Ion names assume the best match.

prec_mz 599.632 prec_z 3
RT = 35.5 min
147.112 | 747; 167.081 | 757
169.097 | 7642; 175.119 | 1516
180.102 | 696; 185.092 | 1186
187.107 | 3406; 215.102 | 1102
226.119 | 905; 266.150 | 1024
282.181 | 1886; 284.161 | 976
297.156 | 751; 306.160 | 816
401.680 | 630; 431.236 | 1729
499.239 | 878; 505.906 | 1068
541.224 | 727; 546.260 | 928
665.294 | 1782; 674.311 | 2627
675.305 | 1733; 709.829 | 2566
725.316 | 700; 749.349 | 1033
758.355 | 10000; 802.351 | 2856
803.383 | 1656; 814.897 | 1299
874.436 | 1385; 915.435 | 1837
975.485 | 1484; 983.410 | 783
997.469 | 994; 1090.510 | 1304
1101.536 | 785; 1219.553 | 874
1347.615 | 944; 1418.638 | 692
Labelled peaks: {"y15++": 758.355, "b2": 169.097, "y13++": 674.311, "y14++": 709.829, "b3": 282.181, "y6": 675.305, "y4": 431.236, "y1": 175.119, "y9": 975.485, "y8": 874.436, "y10": 1090.510, "y16++": 814.897, "y15+++": 505.906, "y15-H2O++": 749.349, "y13": 1347.615, "y5": 546.260, "internal PAG": 226.119, "y11": 1219.553, "internal PAGA": 297.156, "internal PAGAED": 541.224, "y14": 1418.638}
Proposed peptides:
1) PALPAGAEDTAKEDAANR (99%)
Chemical formula: C74H121N23O29 | Cleavages seen: 12 of 17 | Protein match: Gelsolin (GSN, A0A6P9FCQ6) | Protein positions: 273-290 | Taxon: Zalophus californianus | Neutral mass: 1795.874 Da | Order taken from the database: P1-A2, G6-A7, A11-K12, A15-N17

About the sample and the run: The sample was sourced from Zalophus californianus. Proteomics of cerebrospinal fluid from stranded California sea lions to find candidate biomarkers of domoic acid toxicosis. Animals were grouped as acute toxicosis (n=8), chronic toxicosis (n=19) or no toxicosis (n=13), with 40 post-mortem CSF samples analysed label-free. The sample: material: cerebrospinal fluid; setting: stranded animals in rehabilitation, collected post-mortem. enzyme=trypsin. Run on Orbitrap Fusion Lumos.